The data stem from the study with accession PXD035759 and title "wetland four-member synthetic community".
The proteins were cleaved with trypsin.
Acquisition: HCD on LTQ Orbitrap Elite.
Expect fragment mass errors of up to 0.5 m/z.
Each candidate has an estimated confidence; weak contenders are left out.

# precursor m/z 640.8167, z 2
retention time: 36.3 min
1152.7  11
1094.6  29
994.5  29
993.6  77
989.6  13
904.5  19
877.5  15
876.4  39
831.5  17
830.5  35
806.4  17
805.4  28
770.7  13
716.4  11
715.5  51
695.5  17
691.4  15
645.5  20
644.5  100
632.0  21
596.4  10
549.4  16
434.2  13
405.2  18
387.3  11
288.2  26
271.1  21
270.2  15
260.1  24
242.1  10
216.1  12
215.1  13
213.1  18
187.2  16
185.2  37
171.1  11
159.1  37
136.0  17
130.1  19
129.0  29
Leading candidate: WTYDAPLTTGR (99%)
Modifications: none
Precursor mass error: -0.7 ppm
Share of listed intensity explained: 53%
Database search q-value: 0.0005
Source protein: Kelch repeat protein (Ccel_0108, B8I4E2)
Residues: 312-322
Protein's organism: Ruminiclostridium cellulolyticum
Observed mass: 1279.619 Da
Peak annotations:
y4: 434.2
y6: 644.5
y7: 715.5
y8: 830.5
y9: 993.6
y10: 1094.6
b2: 288.2
y2-NH3: 215.1
b2-H2O: 270.2
b2-NH3: 271.1
a2: 260.1
p-H2O^2: 632.0
Imm-Y: 136.0
y6+i: 645.5
y8+i: 831.5
y9+i: 994.5